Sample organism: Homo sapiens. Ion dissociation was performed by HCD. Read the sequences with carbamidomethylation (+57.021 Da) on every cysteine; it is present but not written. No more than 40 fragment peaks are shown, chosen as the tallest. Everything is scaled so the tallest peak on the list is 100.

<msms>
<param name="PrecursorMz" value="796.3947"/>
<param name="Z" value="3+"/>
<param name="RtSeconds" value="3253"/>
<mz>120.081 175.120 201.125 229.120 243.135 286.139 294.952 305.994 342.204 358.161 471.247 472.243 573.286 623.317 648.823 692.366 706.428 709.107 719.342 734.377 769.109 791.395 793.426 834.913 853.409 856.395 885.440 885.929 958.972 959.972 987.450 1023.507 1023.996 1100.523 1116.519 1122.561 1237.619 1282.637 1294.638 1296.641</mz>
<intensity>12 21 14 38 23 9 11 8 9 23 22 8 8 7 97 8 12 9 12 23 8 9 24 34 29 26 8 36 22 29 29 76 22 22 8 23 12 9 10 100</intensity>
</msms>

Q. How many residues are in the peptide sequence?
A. A total of 21 residues.

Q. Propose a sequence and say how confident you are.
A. LDIEFTSDGIPVLMHDNTVDR
Est. probability: 0.99

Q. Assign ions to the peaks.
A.
y1: 175.120
y6: 719.342
y7: 856.395
y8: 987.450
y9: 1100.523
y11: 1296.641
y11^2+: 648.823
y14^2+: 791.395
y16^2+: 885.440
y17^2+: 958.972
y18^2+: 1023.507
b2: 229.120
b3: 342.204
b4: 471.247
b15^2+: 834.913
a2: 201.125
IE internal: 243.135
DGI internal: 286.139
DIE internal: 358.161
imm. F: 120.081

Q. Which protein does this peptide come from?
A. Glycerophosphodiester phosphodiesterase 1 (GDE1, Q9NZC3), residues 98 to 118.

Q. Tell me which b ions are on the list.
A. b2, b3, b4 and b15.